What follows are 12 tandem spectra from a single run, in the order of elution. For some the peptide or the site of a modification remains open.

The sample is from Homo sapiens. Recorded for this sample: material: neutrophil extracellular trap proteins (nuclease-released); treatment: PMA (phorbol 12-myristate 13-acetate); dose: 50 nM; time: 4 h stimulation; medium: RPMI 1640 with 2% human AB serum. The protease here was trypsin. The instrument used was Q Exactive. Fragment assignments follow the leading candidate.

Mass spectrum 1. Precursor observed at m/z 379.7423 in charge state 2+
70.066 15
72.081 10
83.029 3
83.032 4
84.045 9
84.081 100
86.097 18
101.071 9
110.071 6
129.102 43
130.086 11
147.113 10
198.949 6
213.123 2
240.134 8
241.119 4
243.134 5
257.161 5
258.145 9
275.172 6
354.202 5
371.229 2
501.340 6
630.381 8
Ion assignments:
ion	m/z
imm K-NH3	84.081
y1-H2O	129.102
imm L/I	86.097
y1-NH3	130.086
y1	147.113
imm V	72.081
imm E-H2O	84.045
b2	258.145
y6	630.381
b2-H2O	240.134
y5	501.340
b3-NH3	354.202
b2-NH3	241.119
b3	371.229
b4-NH3++	213.123
Best match: KELAAVK, probability 0.90 / GLSLQIK, probability 0.10
Different peptides fit this precursor.
Organism: Homo sapiens | Specificity: one end was not made by the enzyme

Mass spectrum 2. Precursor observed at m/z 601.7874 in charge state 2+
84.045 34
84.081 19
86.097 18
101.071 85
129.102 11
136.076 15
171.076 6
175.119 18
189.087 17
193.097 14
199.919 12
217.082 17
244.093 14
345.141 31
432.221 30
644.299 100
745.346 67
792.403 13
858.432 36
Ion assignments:
ion	m/z
y5	644.299
imm Q	101.071
y6	745.346
y7	858.432
imm E-H2O	84.045
b3	345.141
y3	432.221
imm L/I	86.097
y1	175.119
b2	217.082
a2	189.087
internal DQ	244.093
Best match: TDQLTPDQER, probability 0.99
Organism: Homo sapiens | Specificity: one end was not made by the enzyme

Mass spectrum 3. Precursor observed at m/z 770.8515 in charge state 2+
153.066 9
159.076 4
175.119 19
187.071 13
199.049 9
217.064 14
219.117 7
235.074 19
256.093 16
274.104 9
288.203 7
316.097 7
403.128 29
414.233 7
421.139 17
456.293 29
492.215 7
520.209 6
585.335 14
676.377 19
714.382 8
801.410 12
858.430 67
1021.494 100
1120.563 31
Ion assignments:
ion	m/z
y9	1021.494
y8	858.430
y10	1120.563
y4	456.293
b4-H2O	403.128
y1	175.119
internal SM(ox)	235.074
b4	421.139
b3-H2O	256.093
internal SM(ox)-H2O	217.064
y5	585.335
b2	187.071
y7	801.410
b3	274.104
y6	714.382
a5	492.215
b5	520.209
a2	159.076
Best match: DASM(ox)VYGSEEPLAR, probability 0.99
Organism: Homo sapiens | Specificity: one end was not made by the enzyme

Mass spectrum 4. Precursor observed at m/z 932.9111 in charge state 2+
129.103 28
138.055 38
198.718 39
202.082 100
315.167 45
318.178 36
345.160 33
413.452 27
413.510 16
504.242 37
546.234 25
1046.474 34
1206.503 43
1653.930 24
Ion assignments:
ion	m/z
b2	202.082
b3	315.167
y10	1206.503
y4	504.242
y9	1046.474
internal LC(cam)A	345.160
y1-H2O	129.103
b5	546.234
Best match: SNLC(cam)ALC(cam)IGDEQGE(cam)NK, probability 0.30 / none of these, probability 0.70

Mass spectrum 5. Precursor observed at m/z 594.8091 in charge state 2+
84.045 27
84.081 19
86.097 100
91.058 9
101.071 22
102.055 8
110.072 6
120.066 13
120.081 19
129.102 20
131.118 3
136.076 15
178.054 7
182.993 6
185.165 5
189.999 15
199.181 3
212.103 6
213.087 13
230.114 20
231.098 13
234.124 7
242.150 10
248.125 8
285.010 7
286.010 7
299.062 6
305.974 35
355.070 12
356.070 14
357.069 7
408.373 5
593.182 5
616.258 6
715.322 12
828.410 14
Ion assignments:
ion	m/z
imm L/I	86.097
imm E-H2O	84.045
imm Q	101.071
y2-H2O	230.114
imm K-NH3	84.081
b7	828.410
y2-NH3	231.098
y1	120.066
b6	715.322
y1-H2O	102.055
y2	248.125
b5	616.258
Best match: DKDQEVLLQT, probability 0.99
Organism: Homo sapiens | Specificity: one end was not made by the enzyme

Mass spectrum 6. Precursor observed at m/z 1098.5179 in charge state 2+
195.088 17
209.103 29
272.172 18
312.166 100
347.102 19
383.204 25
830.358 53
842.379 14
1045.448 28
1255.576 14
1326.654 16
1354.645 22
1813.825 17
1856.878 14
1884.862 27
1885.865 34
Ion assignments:
ion	m/z
y3	312.166
b8	830.358
b19 iso1	1885.865
internal AH	209.103
b11	1045.448
b19	1884.862
y4	383.204
b14	1354.645
internal C(cam)EG	347.102
b18	1813.825
internal HG	195.088
a14	1326.654
y8	842.379
b13	1255.576
a19	1856.878
Best match: RGGIC(cam)NGDGGTPLVC(cam)EGLAHGV, probability 0.90
Organism: Homo sapiens | Specificity: one end was not made by the enzyme

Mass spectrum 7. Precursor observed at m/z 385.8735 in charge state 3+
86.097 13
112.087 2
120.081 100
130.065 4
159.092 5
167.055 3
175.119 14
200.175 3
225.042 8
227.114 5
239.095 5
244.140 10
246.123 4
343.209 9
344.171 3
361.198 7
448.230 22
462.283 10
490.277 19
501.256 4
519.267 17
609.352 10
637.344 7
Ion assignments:
ion	m/z
imm F	120.081
y3	448.230
b4	490.277
y4	519.267
y1	175.119
b2	244.140
a4	462.283
a5	609.352
b3	343.209
y2	361.198
b5	637.344
b2-NH3	227.114
imm W	159.092
y4-H2O	501.256
y2-NH3	344.171
imm R-NH3	112.087
Best match: SRVFFASWR, probability 0.99
Organism: Homo sapiens | Specificity: one end was not made by the enzyme

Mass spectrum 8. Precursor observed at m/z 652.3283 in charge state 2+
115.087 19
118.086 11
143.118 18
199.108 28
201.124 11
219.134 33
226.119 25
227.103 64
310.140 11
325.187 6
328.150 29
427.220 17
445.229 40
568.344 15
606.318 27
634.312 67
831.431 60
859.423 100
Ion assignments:
ion	m/z
b7	859.423
b5	634.312
internal PE	227.103
a7	831.431
y4	445.229
y2	219.134
internal PET	328.150
internal PE-CO	199.108
a5	606.318
internal PQ	226.119
y4-H2O	427.220
y1	118.086
y2-H2O	201.124
internal PET-H2O	310.140
Best match: RFC(cam)GLPQPETV, probability 0.90
Organism: Homo sapiens | Specificity: one end was not made by the enzyme

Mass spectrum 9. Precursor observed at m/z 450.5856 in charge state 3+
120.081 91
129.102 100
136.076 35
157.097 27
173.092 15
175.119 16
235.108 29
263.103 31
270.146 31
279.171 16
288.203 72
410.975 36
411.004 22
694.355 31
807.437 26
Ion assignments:
ion	m/z
a2	129.102
y2	288.203
imm Y	136.076
y6	694.355
internal AY	235.108
b2	157.097
y7	807.437
y1	175.119
Best match: GVSTVVLGAYDLR, probability 0.90
Organism: Homo sapiens | Specificity: one end was not made by the enzyme

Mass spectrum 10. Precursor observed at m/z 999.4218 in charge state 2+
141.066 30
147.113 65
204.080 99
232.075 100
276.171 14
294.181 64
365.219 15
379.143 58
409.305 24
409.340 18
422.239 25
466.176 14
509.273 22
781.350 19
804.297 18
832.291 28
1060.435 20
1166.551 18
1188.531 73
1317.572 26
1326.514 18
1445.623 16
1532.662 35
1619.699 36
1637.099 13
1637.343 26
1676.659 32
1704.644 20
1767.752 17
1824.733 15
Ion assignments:
ion	m/z
b2	232.075
a2	204.080
y1	147.113
y2	294.181
b3	379.143
y14	1619.699
y13	1532.662
a15	1676.659
b7	832.291
y11	1317.572
y4	422.239
y5	509.273
b15	1704.644
a7	804.297
b11	1326.514
y10	1166.551
y12	1445.623
y3	365.219
y2-H2O	276.171
b4	466.176
Best match: C(cam)AFSSQEPYFSYSGAFK + a sodium ion in place of a proton (+21.982 Da) (site open), probability 0.90
Organism: Homo sapiens

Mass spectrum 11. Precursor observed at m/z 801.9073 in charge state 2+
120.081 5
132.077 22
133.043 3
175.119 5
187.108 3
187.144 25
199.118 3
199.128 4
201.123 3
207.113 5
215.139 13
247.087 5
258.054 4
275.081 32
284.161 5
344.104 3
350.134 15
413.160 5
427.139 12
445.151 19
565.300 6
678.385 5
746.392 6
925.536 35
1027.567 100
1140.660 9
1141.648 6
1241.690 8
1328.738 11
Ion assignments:
ion	m/z
y9	1027.567
b2	275.081
internal TL-CO	187.144
b4-H2O	445.151
internal TL	215.139
y12	1328.738
y10	1140.660
y11	1241.690
y6	746.392
y1	175.119
a2	247.087
b2-NH3	258.054
imm C(cam)	133.043
b3-H2O	344.104
Best match: NC(cam)STLPALNLASWR, probability 0.90
Organism: Homo sapiens | Specificity: one end was not made by the enzyme

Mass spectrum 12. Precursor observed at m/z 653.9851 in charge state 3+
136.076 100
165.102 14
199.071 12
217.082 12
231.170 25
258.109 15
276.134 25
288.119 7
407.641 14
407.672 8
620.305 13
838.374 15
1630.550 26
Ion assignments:
ion	m/z
imm Y	136.076
b2	276.134
y2	231.170
internal QE	258.109
b8	838.374
b6	620.305
internal SE-H2O	199.071
internal SE	217.082
internal EAS	288.119
Best match: FQSSAVM(ox)ALQEASEAYLV, probability 0.60 / none of these, probability 0.40